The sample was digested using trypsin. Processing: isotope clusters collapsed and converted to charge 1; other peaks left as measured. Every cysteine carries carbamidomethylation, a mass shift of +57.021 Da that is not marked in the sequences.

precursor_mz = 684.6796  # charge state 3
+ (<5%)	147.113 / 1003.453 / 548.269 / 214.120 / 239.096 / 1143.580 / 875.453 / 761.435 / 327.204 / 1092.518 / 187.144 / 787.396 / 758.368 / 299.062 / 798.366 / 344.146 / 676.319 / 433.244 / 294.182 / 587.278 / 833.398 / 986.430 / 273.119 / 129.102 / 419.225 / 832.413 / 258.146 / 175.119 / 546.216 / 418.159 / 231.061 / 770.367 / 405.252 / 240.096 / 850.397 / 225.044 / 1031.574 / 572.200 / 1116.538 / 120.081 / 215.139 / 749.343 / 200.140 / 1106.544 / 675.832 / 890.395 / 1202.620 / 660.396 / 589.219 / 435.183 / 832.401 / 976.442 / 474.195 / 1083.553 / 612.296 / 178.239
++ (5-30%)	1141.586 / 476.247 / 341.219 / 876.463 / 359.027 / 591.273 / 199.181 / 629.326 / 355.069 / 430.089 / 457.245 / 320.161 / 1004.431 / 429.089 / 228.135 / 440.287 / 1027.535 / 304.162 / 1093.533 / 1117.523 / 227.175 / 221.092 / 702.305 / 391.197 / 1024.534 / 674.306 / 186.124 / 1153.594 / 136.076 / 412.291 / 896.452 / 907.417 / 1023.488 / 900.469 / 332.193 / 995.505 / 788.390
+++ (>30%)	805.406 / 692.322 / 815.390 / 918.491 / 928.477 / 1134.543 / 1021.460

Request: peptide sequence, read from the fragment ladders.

Neutral mass 2051.017 Da (precursor m/z 684.6796, 3+).

y series (read from the C-terminus; start 19.018, water plus a proton):
y1 147.113: +128.095 = K
y3 332.193: +185.080 = a gap consistent with A + N, or G + Q
y4 419.225: +87.032 = S
y5 476.247: +57.022 = G
y6 591.273: +115.026 = D
y7 692.322: +101.049 = T
y8 805.406: +113.084 = L/I
y9 918.491: +113.085 = L/I
y10 1031.574: +113.083 = L/I
Spacing between the final y ion and MH+: 1020.45 = a stretch that the mass alone does not identify

Take a proton (1.007) as the start and read the b series from the N-terminus:
b2 221.092: +220.085 = a gap consistent with G + Y
b3 320.161: +99.069 = V
b4 433.244: +113.083 = L/I
b5 548.269: +115.025 = D
b7 749.343: +201.074 = a gap consistent with N + S
b8 850.397: +101.054 = T
b9 907.417: +57.020 = G
b10 1021.460: +114.043 = N
b11 1134.543: +113.083 = L/I

The steps fix [220.085]VLD[201.074]TGNLLLTDGS[185.080]K, where a mass stands for residues that they leave open. Leu and Ile weigh the same, so both are written L.

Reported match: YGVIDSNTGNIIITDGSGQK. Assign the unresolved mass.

220.085: YG, 220.085 by calculation
201.074: SN, 201.075 by calculation
185.080: GQ, 185.080 by calculation
Calculated mass 2051.017 Da; observed 2051.017 Da.

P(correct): 99%
Marked peaks: 129.102 is y1-H2O, 136.076 is immonium Y, 147.113 is y1, 187.144 is IT-CO internal, 199.181 is II-CO internal, 200.140 is NI-CO internal, 215.139 is IT internal, 221.092 is b2, 227.175 is II internal, 228.135 is NI internal, 258.146 is y2-NH3, 273.119 is NTG internal, 320.161 is b3, 332.193 is y3, 341.219 is NII internal, 405.252 is a4, 418.159 is DSNT internal, 419.225 is y4, 433.244 is b4, 476.247 is y5, 548.269 is b5, 591.273 is y6, 674.306 is y7-H2O, 692.322 is y7, 749.343 is b7, 787.396 is y8-H2O, 805.406 is y8, 850.397 is b8, 890.395 is b9-NH3, 907.417 is b9, 918.491 is y9, 1003.453 is b10-H2O, 1004.431 is b10-NH3, 1021.460 is b10, 1031.574 is y10, 1106.544 is a11, 1116.538 is b11-H2O, 1117.523 is b11-NH3, 1134.543 is b11